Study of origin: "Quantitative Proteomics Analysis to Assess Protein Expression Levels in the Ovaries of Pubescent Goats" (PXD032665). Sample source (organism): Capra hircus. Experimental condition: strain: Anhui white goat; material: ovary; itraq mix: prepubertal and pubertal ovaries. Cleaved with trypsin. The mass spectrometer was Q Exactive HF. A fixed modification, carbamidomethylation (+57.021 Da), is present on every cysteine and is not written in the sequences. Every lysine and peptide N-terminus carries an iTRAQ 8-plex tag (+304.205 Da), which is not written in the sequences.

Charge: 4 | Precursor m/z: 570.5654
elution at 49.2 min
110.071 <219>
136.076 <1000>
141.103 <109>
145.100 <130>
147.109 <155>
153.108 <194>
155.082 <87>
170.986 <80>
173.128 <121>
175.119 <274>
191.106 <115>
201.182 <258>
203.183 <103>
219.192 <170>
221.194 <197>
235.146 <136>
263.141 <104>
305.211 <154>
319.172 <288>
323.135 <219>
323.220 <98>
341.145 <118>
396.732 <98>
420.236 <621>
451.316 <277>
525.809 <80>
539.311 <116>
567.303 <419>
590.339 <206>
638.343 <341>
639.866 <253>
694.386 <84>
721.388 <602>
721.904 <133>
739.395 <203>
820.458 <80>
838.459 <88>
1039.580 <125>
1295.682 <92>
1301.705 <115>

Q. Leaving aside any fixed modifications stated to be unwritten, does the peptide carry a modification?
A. Nope.

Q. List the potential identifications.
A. DFATVYVEAIKDSGR
Conf.: 0.99

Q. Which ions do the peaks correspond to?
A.
136.076  immonium Y
175.119  y1
305.211  intact tag
319.172  y3
420.236  b1
525.809  y7^2+
539.311  a2
567.303  b2
590.339  y8^2+
638.343  b3
639.866  y9^2+
721.388  y10^2+
739.395  b4
820.458  b5-18
838.459  b5